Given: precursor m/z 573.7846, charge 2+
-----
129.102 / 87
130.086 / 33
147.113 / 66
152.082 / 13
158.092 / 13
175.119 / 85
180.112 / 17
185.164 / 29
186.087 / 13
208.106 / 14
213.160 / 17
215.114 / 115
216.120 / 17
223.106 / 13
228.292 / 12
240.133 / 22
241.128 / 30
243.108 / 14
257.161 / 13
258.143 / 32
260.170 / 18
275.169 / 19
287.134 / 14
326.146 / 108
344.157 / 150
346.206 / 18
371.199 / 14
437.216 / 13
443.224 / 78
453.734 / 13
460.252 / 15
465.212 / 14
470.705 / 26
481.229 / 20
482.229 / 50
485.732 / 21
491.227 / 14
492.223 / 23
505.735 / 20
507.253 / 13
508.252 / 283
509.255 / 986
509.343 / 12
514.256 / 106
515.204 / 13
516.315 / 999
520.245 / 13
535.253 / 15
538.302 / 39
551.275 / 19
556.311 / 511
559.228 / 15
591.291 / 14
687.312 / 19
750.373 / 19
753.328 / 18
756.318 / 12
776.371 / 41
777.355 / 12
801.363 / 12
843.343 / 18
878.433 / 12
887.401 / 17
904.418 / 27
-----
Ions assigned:
m/z 129.102: y1-H2O
m/z 130.086: y1-NH3
m/z 147.113: y1
m/z 257.161: y2-H2O
m/z 258.143: y2-NH3
m/z 275.169: y2
m/z 344.157: b5 2+
m/z 346.206: y3
m/z 371.199: b2
m/z 443.224: y4-NH3
m/z 460.252: y4
m/z 492.223: b8-NH3 2+
m/z 591.291: y5
m/z 687.312: b5
m/z 776.371: y7
m/z 801.363: b6
m/z 887.401: y8-NH3
m/z 904.418: y8
Ranking:
1. K(+114.03)QNAMNAQK 0.40
Observed mass: 1145.555 Da

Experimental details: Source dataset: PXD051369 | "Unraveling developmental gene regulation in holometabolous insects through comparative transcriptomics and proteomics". The sample is from Bombyx mori. Conditions of this sample: material: whole animal; time: egg, freshly laid (white); stage: egg. The sample was digested using trypsin. The fragmentation method was HCD, and the measurements were made on Orbitrap Exploris 480.